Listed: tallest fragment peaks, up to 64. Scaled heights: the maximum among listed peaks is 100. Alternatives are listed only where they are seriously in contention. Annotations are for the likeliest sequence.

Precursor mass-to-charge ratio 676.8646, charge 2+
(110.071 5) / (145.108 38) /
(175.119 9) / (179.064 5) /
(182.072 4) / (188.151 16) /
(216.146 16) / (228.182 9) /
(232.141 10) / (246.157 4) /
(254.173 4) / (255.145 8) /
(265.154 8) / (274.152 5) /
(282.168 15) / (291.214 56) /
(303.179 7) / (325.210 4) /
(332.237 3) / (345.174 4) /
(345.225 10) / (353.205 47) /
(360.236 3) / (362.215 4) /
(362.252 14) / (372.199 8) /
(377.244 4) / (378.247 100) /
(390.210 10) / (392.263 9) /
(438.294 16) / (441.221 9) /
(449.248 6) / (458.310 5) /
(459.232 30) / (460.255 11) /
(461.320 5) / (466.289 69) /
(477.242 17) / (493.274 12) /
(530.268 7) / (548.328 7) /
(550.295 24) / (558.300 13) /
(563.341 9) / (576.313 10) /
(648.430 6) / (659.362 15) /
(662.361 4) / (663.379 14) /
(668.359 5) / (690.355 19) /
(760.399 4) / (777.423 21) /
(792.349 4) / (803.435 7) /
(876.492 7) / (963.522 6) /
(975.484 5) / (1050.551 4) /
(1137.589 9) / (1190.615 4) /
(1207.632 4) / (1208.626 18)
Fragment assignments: 291.214 is y1 +K[+144.1021], 378.247 is y2 +S, 493.274 is y3 +D, 550.295 is y4 +G, 663.379 is y5 +L, 777.423 is y6 +N, 876.492 is y7 +V, 963.522 is y8 +S, 1050.551 is y9 +S, 1137.589 is y10 +S, 216.146 is b1 +[+144.1021]-A, 303.179 is b2 +S, 390.210 is b3 +S, 477.242 is b4 +S, 576.313 is b5 +V, 690.355 is b6 +N, 803.435 is b7 +L, 975.484 is b9 +GD, 360.236 is y2-H2O, 760.399 is y6-NH3, 372.199 is b3-H2O, 459.232 is b4-H2O, 558.300 is b5-H2O, 188.151 is a1, 362.215 is a3, 449.248 is a4, 662.361 is a6, 668.359 is prec-NH3++, 145.108 is tag ion
Shortlist: {"[+144.1021]-ASSSVNLGDSK[+144.1021]": 0.99}
Modifications: an iTRAQ 4-plex tag on the N-terminus and an iTRAQ 4-plex tag on K11; Monoisotopic mass: 1351.7187 Da; Bonds covered: 10 of 10; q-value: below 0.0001; Organism: Mus musculus; Measured neutral mass: 1351.715 Da

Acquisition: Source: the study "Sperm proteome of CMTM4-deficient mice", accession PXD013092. organism=Mus musculus. Recorded for this sample: material: sperm; itraq mix: Cmtm4 knockout and wild type. The digestion used trypsin. Instrument used: Q Exactive.